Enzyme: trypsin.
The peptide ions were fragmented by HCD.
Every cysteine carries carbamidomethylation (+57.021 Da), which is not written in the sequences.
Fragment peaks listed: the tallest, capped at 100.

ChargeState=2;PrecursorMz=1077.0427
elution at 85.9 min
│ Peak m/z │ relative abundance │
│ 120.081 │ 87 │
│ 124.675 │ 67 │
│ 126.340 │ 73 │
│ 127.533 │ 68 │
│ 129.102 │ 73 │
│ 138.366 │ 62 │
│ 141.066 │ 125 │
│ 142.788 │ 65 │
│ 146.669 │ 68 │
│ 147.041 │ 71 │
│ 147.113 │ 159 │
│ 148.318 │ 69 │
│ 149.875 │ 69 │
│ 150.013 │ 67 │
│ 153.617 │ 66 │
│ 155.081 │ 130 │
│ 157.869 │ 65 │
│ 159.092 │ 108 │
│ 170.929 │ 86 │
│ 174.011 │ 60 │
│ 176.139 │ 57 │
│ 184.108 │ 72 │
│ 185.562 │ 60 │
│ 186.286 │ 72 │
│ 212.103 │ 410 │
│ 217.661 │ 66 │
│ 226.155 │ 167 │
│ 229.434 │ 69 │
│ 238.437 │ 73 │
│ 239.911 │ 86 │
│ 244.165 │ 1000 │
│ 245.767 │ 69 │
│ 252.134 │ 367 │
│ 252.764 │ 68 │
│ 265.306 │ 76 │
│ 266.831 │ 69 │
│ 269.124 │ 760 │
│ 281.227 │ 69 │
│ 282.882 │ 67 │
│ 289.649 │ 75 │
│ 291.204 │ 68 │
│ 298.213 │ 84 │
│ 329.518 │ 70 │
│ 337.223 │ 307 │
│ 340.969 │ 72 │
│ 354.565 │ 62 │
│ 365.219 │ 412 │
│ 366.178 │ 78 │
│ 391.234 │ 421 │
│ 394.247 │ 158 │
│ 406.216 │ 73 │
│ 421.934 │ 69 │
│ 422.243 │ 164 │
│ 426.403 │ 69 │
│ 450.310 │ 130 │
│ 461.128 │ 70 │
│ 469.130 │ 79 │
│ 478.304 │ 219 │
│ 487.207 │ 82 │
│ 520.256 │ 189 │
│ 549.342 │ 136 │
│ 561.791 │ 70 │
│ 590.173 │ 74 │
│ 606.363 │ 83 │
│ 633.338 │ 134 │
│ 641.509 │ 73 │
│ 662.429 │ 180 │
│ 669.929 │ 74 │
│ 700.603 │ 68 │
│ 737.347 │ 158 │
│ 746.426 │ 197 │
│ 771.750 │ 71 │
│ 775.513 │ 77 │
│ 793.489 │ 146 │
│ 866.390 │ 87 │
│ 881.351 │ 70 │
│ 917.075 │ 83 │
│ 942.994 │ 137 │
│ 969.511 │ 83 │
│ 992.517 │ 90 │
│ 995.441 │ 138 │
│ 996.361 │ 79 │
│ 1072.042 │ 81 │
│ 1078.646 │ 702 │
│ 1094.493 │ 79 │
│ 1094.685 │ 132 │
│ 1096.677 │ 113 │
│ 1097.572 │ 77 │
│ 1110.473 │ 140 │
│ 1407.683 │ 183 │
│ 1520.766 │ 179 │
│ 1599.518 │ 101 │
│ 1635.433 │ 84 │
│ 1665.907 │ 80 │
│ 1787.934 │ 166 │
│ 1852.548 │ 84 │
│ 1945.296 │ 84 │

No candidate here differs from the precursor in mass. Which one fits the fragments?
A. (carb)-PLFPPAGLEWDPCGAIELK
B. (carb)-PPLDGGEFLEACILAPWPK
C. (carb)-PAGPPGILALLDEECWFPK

C. Matched b and y ions: 2 for A, 3 for B and 18 for C.

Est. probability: 99%
Labelled peaks: 120.081 immonium F, 129.102 y(1)-H2O, 141.066 b(1), 147.113 y(1), 159.092 immonium W, 184.108 a(2), 212.103 b(2), 226.155 y(2)-H2O, 244.165 y(2), 252.134 internal GPP, 269.124 b(3), 298.213 internal ILA, 365.219 internal PPGI, 366.178 b(4), 391.234 y(3), 478.304 internal PPGIL, 487.207 internal LDEE, 520.256 b(6), 549.342 internal PPGILA, 633.338 b(7), 737.347 y(5), 746.426 b(8), 866.390 y(6), 942.994 y(16)++, 995.441 y(7), 1110.473 y(8), 1407.683 y(11), 1520.766 y(12), 1787.934 y(15)